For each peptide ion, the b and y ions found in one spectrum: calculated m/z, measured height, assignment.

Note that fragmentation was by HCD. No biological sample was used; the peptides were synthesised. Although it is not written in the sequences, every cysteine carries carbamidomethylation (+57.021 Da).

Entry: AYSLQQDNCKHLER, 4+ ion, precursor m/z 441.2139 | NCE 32
175.119 39.6 = y(1), 235.108 24.1 = b(2),
277.656 15.5 = y(4)^2+, 304.162 25.9 = y(2),
322.140 6.9 = b(3), 417.246 55.2 = y(3),
421.719 13.8 = y(6)^2+, 443.211 5.2 = y(10)^3+,
478.740 37.9 = y(7)^2+, 480.905 6.9 = y(11)^3+,
509.916 1.7 = y(12)^3+, 536.254 44.8 = y(8)^2+,
554.305 100.0 = y(4), 563.282 10.3 = b(5),
564.270 1.7 = y(13)^3+, 600.283 44.8 = y(9)^2+,
664.312 34.5 = y(10)^2+, 682.399 19.0 = y(5),
720.854 13.8 = y(11)^2+, 764.370 12.1 = y(12)^2+,
842.430 13.8 = y(6), 956.473 13.8 = y(7),
1071.500 17.2 = y(8), 1199.559 6.9 = y(9)

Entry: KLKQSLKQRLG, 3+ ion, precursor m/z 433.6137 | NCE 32
189.123 1.9 = y(2), 242.186 21.2 = b(2),
301.193 11.5 = y(5)^2+, 345.224 15.4 = y(3),
357.735 3.8 = y(6)^2+, 401.251 5.8 = y(7)^2+,
465.280 23.1 = y(8)^2+, 473.283 100.0 = y(4),
477.808 3.8 = b(8)^2+, 529.327 94.2 = y(9)^2+,
585.372 9.6 = b(5), 585.870 100.0 = y(10)^2+,
601.378 90.4 = y(5), 698.456 5.8 = b(6),
714.462 21.2 = y(6), 801.494 65.4 = y(7),
929.553 55.8 = y(8)

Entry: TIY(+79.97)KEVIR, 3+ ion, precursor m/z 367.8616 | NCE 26
175.119 9.0 = y(1), 215.139 3.0 = b(2),
288.203 9.0 = y(2), 322.708 3.0 = y(5)^2+,
387.271 11.0 = y(3), 444.223 100.0 = y(6)^2+,
500.765 29.0 = y(7)^2+, 516.314 15.0 = y(4),
644.409 7.0 = y(5), 887.439 3.0 = y(6)

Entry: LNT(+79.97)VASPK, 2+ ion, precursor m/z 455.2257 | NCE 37
147.113 15.0 = y(1), 228.134 16.0 = b(2),
244.166 100.0 = y(2), 251.155 2.0 = y(5)^2+,
331.198 48.0 = y(3), 402.235 43.0 = y(4),
409.148 5.0 = b(3), 501.303 26.0 = y(5),
796.360 3.0 = y(7)

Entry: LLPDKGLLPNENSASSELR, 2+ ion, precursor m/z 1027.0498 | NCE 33
175.119 4.0 = y(1), 227.175 4.0 = b(2),
288.203 7.0 = y(2), 504.278 1.0 = y(4),
591.310 2.0 = y(5), 602.284 1.0 = y(11)^2+,
624.372 52.0 = b(6), 662.347 2.0 = y(6),
737.456 13.0 = b(7), 749.379 3.0 = y(7),
807.926 11.0 = y(15)^2+, 850.540 10.0 = b(8),
863.422 6.0 = y(8), 913.966 49.0 = y(17)^2+,
970.508 3.0 = y(18)^2+, 992.464 3.0 = y(9),
1106.507 4.0 = y(10), 1203.560 100.0 = y(11),
1316.644 21.0 = y(12), 1429.728 4.0 = y(13),
1486.750 16.0 = y(14)

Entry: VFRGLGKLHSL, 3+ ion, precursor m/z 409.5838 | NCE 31
110.071 37.0 = imm. H, 132.102 13.0 = y(1),
219.134 19.0 = y(2), 247.144 3.0 = b(2),
327.700 5.0 = y(6)^2+, 356.193 14.0 = y(3),
379.737 1.0 = b(7)^2+, 403.245 4.0 = b(3),
460.267 6.0 = b(4), 469.277 7.0 = y(4),
490.804 40.0 = y(9)^2+, 504.809 48.0 = b(9)^2+,
548.325 17.0 = b(10)^2+, 564.338 100.0 = y(10)^2+,
573.351 5.0 = b(5), 630.372 8.0 = b(6),
654.393 9.0 = y(6), 758.467 5.0 = b(7),
824.499 1.0 = y(8), 871.551 6.0 = b(8)

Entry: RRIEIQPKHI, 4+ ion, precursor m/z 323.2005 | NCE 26
132.102 31.2 = y(1), 157.108 4.2 = b(2)^2+,
213.650 4.2 = b(3)^2+, 247.658 12.5 = y(4)^2+,
266.164 4.2 = b(6)^3+, 269.161 43.8 = y(2),
278.172 100.0 = b(4)^2+, 313.210 2.1 = b(2),
334.714 37.5 = b(5)^2+, 386.900 35.4 = b(9)^3+,
397.256 8.3 = y(3), 398.743 43.8 = b(6)^2+,
447.269 14.6 = b(7)^2+, 494.309 25.0 = y(4),
511.317 83.3 = b(8)^2+, 555.336 2.1 = b(4),
668.420 6.2 = b(5), 796.479 4.2 = b(6)

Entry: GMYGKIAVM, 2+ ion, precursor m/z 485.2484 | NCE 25
150.058 62.0 = y(1), 189.069 23.0 = b(2),
249.127 13.0 = y(2), 352.133 5.0 = b(3),
361.189 2.0 = b(7)^2+, 391.217 28.0 = y(7)^2+,
409.154 2.0 = b(4), 410.723 2.0 = b(8)^2+,
456.738 2.0 = y(8)^2+, 537.249 4.0 = b(5),
561.343 5.0 = y(5), 618.364 43.0 = y(6),
650.333 8.0 = b(6), 721.370 48.0 = b(7),
781.428 100.0 = y(7), 820.439 56.0 = b(8)

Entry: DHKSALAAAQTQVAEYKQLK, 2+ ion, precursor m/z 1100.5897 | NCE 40
147.113 7.0 = y(1), 253.093 100.0 = b(2),
260.197 5.0 = y(2), 381.188 15.0 = b(3),
388.255 10.0 = y(3), 468.220 13.0 = b(4),
497.259 2.0 = b(10)^2+, 516.350 11.0 = y(4),
539.257 10.0 = b(5), 652.341 10.0 = b(6),
679.414 12.0 = y(5), 723.378 8.0 = b(7),
794.416 7.0 = b(8), 808.456 5.0 = y(6),
865.453 5.0 = b(9), 879.493 8.0 = y(7),
978.562 2.0 = y(8), 993.511 2.0 = b(10),
1207.668 3.0 = y(10)

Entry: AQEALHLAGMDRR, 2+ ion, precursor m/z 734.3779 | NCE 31
175.119 66.7 = y(1), 200.103 16.7 = b(2),
329.146 16.7 = b(3), 331.220 100.0 = y(2),
400.183 16.7 = b(4), 570.309 50.0 = y(10)^2+,
650.326 33.3 = b(6), 763.410 33.3 = b(7),
1137.536 50.0 = b(11), 1293.637 16.7 = b(12)

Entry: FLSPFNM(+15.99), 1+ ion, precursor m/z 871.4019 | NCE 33
166.053 8.0 = y(1), 261.160 7.0 = b(2),
280.096 59.0 = y(2), 348.192 6.0 = b(3),
427.165 14.0 = y(3), 445.245 2.0 = b(4),
524.217 100.0 = y(4), 592.313 1.0 = b(5),
611.249 23.0 = y(5)

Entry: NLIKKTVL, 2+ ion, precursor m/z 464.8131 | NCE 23
132.102 16.0 = y(1), 228.134 80.0 = b(2),
231.170 11.0 = y(2), 332.218 3.0 = y(3),
341.218 26.0 = b(3), 351.250 13.0 = y(6)^2+,
399.266 39.0 = b(7)^2+, 407.792 30.0 = y(7)^2+,
460.313 16.0 = y(4), 588.408 57.0 = y(5),
597.408 7.0 = b(5), 698.456 8.0 = b(6),
701.492 100.0 = y(6), 797.524 7.0 = b(7),
814.576 2.0 = y(7)

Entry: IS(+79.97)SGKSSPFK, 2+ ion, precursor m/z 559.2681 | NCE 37
147.113 75.0 = y(1), 281.090 2.0 = b(2),
294.181 30.0 = y(2), 347.200 5.0 = y(6)^2+,
375.711 14.0 = y(7)^2+, 391.234 100.0 = y(3),
419.227 4.0 = y(8)^2+, 478.266 48.0 = y(4),
565.298 87.0 = y(5), 693.393 12.0 = y(6),
750.414 36.0 = y(7), 837.446 17.0 = y(8)

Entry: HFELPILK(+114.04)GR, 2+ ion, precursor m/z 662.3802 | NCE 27
175.119 4.0 = y(1), 232.140 4.0 = y(2),
285.135 66.0 = b(2), 399.253 3.0 = y(6)^2+,
414.177 26.0 = b(3), 474.278 4.0 = y(3),
527.261 42.0 = b(4), 587.362 4.0 = y(4),
593.851 5.0 = y(9)^2+, 700.446 4.0 = y(5),
797.499 100.0 = y(6), 910.583 25.0 = y(7),
1039.626 83.0 = y(8), 1186.694 44.0 = y(9)